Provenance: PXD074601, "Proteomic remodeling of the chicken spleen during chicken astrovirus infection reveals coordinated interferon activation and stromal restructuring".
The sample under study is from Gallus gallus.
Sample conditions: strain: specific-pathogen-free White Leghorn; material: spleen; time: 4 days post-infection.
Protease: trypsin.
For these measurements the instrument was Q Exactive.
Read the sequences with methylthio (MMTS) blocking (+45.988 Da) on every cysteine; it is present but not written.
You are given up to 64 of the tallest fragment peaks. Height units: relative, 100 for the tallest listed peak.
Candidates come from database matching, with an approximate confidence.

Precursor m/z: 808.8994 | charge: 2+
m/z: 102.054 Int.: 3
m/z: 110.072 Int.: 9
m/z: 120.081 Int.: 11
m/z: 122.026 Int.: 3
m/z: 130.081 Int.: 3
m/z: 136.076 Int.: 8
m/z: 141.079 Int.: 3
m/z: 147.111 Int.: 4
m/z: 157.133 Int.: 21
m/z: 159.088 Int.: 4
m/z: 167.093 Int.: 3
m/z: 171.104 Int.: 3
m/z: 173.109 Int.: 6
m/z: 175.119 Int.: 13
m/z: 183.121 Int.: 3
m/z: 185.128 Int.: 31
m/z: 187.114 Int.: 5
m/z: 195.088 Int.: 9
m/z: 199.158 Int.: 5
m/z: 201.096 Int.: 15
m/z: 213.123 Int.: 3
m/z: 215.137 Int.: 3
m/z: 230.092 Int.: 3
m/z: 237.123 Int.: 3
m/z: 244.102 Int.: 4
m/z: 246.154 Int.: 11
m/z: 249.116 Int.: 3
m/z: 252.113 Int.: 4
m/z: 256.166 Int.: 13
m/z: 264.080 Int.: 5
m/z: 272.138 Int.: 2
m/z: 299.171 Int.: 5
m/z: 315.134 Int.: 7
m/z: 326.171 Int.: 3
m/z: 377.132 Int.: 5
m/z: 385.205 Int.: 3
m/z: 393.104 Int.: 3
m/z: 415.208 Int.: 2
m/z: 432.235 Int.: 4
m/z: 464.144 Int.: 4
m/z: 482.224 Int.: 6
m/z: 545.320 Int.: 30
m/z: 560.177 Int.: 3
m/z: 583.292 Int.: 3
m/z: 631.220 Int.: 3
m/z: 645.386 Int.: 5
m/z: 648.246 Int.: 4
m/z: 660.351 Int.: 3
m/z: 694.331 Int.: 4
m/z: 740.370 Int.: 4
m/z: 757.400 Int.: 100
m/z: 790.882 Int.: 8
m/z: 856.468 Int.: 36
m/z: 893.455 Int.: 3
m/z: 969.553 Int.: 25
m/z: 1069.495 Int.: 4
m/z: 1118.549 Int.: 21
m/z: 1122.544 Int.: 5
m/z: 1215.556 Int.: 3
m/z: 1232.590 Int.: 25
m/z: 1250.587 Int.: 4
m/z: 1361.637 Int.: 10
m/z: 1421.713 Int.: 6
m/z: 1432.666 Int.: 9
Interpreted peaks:
175.119,y(1)
246.154,y(2)
432.235,y(3)
545.320,y(4)
660.351,y(5)
757.400,y(6)
856.468,y(7)
969.553,y(8)
1118.549,y(9)
1232.590,y(10)
1361.637,y(11)
1432.666,y(12)
185.128,b(2)
256.166,b(3)
385.205,b(4)
648.246,b(6)
415.208,y(3)-NH3
740.370,y(6)-NH3
1215.556,y(10)-NH3
482.224,b(5)-NH3
631.220,b(6)-NH3
157.133,a(2)
326.171,internal PDL
377.132,internal NCL
583.292,internal PDLWA
102.054,imm(E)
Rank 1: ALAENCLVPDLWAR (confident, 99%)
PTMs: only the fixed ones | Formula: C71H113N19O20S2 | Precursor error: -0.5 ppm | Explained intensity: 68% | Backbone bonds with an ion: 12 of 13 | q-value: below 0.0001 | Source protein: Spliceosome associated factor 3, U4/U6 recycling protein (SART3, A0A8V0ZQW6) | Position in protein: 309-322 | Residues whose order the peaks leave open: A1-L2